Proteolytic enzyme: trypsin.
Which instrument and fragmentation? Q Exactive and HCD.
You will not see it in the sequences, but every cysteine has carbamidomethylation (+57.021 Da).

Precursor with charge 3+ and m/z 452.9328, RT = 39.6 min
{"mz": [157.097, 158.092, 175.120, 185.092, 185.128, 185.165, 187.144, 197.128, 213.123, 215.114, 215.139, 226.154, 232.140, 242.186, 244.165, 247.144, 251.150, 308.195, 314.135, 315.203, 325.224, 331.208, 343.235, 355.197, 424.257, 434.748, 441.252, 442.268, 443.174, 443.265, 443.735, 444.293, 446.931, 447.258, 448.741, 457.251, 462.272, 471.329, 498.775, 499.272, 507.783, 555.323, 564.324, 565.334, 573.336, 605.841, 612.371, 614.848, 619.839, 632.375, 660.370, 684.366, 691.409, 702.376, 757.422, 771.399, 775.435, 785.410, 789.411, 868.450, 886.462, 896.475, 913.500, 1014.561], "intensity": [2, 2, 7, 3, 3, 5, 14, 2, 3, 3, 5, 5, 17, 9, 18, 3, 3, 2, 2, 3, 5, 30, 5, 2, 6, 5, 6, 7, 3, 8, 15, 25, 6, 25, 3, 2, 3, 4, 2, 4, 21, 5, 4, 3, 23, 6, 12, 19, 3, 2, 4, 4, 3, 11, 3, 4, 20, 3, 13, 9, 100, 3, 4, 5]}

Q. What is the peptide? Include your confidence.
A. KTLKPSEELVGR
How sure: very strong, 99%
Runners-up: -

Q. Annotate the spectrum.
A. 157.10 is int VG; 158.09 is y1-NH3; 175.12 is y1; 185.09 is int PS; 187.14 is int TL-CO; 197.13 is int TL-H2O; 213.12 is b2-NH3; 215.11 is y2-NH3; 215.14 is int TL; 226.15 is int KP; 232.14 is y2; 242.19 is int LK; 314.14 is int PSE; 325.22 is b3-H2O; 331.21 is y3; 343.24 is b3; 443.17 is int PSEE; 443.74 is y8++; 444.29 is y4; 446.93 is prec-H2O+++; 447.26 is prec-NH3+++; 448.74 is b8-NH3++; 457.25 is b8++; 471.33 is b4; 498.78 is y9-H2O++; 499.27 is y9-NH3++; 507.78 is y9++; 555.32 is y5-H2O; 564.32 is y10++; 573.34 is y5; 605.84 is y11-H2O++; 614.85 is y11++; 684.37 is y6-H2O; 702.38 is y6; 771.40 is y7-H2O; 789.41 is y7; 868.45 is y8-H2O; 886.46 is y8; 896.48 is b8-NH3; 913.50 is b8; 1014.56 is y9
Probably co-isolated: KYGIPTPK, charge 2, m/z 452.27; its peaks: 244.17 is y2; 442.27 is y4; 462.27 is b4; 612.37 is y6; 660.37 is b6; 757.42 is b7; 775.44 is y7